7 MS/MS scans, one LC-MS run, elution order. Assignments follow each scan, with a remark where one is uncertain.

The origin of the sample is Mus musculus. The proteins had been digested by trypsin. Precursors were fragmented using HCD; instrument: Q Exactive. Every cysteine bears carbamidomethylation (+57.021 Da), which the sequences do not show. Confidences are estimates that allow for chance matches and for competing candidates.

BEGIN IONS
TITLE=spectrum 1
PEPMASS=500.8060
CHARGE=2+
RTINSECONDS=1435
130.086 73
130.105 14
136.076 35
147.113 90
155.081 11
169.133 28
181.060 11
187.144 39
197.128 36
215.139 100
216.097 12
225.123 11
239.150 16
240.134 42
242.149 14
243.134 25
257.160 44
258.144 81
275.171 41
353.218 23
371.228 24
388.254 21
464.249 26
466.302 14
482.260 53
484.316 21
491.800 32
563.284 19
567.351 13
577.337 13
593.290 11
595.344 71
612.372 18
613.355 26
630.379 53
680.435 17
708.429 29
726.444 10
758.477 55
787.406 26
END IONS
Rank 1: ELKELIQK [likely]
Matched peaks:
130.086  y1-NH3
147.113  y1
215.139  a2
225.123  b2-H2O
242.149  internal IQ
243.134  b2
257.160  y2-H2O
258.144  y2-NH3
275.171  y2
353.218  b3-H2O
371.228  b3
388.254  y3
482.260  b4-H2O
484.316  y4-NH3
491.800  precursor-H2O++
595.344  b5-H2O
612.372  y5-H2O
613.355  b5
630.379  y5
708.429  b6-H2O
726.444  b6
758.477  y6

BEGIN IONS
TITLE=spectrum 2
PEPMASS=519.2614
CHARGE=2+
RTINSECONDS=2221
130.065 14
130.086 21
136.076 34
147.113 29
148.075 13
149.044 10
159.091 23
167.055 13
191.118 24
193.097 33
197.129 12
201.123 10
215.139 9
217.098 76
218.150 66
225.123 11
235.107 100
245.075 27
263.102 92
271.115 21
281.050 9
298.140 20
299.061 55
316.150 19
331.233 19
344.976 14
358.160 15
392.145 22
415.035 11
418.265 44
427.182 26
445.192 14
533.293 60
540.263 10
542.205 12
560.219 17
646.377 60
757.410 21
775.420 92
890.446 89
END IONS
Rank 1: none found

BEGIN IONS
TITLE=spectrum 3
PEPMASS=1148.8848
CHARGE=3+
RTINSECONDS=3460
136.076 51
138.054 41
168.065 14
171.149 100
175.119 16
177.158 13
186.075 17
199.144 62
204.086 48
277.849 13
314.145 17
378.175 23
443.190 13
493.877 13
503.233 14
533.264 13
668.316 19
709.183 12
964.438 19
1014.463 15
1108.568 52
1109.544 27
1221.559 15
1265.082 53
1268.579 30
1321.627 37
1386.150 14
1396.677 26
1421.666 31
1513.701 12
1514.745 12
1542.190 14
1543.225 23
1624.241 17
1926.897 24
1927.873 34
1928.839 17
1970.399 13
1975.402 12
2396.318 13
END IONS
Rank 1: VVYGGGAAEISCALAVSQEADKCPTLEQYAMR [very likely]
Matched peaks:
136.076  imm(Y)
171.149  a2
175.119  y1
199.144  b2
533.264  b6
668.316  y5
1268.579  y10
1396.677  y11
1513.701  y28++
1542.190  y29++
1926.897  y16

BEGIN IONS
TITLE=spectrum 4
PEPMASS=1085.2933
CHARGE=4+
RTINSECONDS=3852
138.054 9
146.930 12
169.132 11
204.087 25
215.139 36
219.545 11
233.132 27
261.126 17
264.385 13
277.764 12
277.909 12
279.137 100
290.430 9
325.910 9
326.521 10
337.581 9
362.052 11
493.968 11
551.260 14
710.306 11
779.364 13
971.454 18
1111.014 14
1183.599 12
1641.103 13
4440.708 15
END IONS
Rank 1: no confident match

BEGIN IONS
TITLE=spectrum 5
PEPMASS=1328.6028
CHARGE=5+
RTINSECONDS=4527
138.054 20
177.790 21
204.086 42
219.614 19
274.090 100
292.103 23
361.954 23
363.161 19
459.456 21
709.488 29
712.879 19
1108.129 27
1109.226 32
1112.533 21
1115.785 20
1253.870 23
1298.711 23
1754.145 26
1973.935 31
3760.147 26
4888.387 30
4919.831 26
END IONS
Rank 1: unknown

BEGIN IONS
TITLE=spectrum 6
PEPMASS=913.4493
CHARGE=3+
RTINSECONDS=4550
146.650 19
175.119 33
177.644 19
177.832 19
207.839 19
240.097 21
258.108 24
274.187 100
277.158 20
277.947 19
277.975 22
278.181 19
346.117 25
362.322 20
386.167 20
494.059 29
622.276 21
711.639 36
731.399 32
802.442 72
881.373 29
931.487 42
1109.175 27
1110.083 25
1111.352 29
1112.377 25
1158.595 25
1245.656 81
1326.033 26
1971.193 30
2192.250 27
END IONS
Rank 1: no reliable match

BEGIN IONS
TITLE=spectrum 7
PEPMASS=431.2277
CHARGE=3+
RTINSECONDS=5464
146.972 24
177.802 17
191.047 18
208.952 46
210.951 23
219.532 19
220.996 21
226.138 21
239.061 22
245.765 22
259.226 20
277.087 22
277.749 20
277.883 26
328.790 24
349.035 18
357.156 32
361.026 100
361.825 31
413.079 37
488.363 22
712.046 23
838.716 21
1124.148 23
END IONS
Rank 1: none found